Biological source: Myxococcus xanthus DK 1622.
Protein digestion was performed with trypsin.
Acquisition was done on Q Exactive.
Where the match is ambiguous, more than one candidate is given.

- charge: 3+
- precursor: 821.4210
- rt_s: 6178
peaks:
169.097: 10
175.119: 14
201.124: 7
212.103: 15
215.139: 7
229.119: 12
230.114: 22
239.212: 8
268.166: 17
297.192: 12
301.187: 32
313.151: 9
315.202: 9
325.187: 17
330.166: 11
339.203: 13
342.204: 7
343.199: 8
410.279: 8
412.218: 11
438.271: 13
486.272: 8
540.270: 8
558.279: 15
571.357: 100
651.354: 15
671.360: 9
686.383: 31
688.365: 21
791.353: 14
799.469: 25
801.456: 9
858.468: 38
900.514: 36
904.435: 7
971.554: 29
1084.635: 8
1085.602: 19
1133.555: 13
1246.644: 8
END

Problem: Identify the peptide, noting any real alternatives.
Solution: AGTLPSQVTYDLMNATLDPTVVR
Confidence in the match: probable

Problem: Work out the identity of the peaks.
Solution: y1 175.119 | internal VT 201.124 | b3-H2O 212.103 | internal TL 215.139 | b3 230.114 | internal PSQ 313.151 | a4 315.202 | b4-H2O 325.187 | internal TLD 330.166 | b4 343.199 | internal PSQV 412.218 | y5 571.357 | y6 686.383 | y7 799.469 | y8 900.514 | y9 971.554 | y10 1085.602 | b11 1133.555 | b12 1246.644
Probably co-isolated: LDISELLGLGAASTPGK (2+, m/z 821.46): b2 229.119 | y3 301.187 | b3 342.204 | b5 558.279 | b6 671.360 | y8 688.365 | y10 858.468 | y12 1084.635